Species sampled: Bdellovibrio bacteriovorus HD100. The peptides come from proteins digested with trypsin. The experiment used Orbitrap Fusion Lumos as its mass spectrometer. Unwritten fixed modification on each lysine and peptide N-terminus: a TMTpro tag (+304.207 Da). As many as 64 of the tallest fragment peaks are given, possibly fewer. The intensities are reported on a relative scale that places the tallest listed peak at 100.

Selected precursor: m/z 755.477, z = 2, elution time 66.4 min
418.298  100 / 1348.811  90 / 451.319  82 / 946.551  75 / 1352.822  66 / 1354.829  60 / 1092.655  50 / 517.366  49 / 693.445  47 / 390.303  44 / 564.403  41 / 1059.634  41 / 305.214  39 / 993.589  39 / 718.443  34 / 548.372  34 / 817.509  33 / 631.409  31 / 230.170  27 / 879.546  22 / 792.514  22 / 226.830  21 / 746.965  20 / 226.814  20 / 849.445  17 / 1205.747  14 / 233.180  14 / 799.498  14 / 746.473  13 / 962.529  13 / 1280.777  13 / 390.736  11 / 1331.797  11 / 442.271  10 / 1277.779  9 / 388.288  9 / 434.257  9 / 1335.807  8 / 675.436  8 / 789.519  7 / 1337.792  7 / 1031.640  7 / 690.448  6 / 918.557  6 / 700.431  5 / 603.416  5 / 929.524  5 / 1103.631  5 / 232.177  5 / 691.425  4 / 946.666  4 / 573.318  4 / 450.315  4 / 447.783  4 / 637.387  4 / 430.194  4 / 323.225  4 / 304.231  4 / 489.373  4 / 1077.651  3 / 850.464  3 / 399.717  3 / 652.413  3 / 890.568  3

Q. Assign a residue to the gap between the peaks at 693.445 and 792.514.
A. The two peaks differ by 99.069; this matches valine (V), residue mass 99.068.

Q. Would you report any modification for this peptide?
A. No, there is none to report.

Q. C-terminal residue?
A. Lysine, i.e. K.

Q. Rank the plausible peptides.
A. IVNSVEIK - secure, 99%

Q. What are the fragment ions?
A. intact tag (305.21); a1 (390.30); b1 (418.30); int NSVE (430.19); y1 (451.32); a2 (489.37); b2 (517.37); y2 (564.40); a3 (603.42); b3 (631.41); y3-H2O (675.44); a4 (690.45); y3 (693.45); b4-H2O (700.43); b4 (718.44); parent-H2O++ (746.47); parent-NH3++ (746.97); a5 (789.52); y4 (792.51); b5-H2O (799.50); b5 (817.51); y5 (879.55); a6 (918.56); b6-NH3 (929.52); b6 (946.55); y6 (993.59); a7 (1031.64); b7 (1059.63); y7 (1092.66)

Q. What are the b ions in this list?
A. b1, b2, b3, b4, b5, b6 and b7.

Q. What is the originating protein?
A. Putative phosphodiesterase/alkaline phosphatase D (phoD, Q6MK96), residues 346 to 353.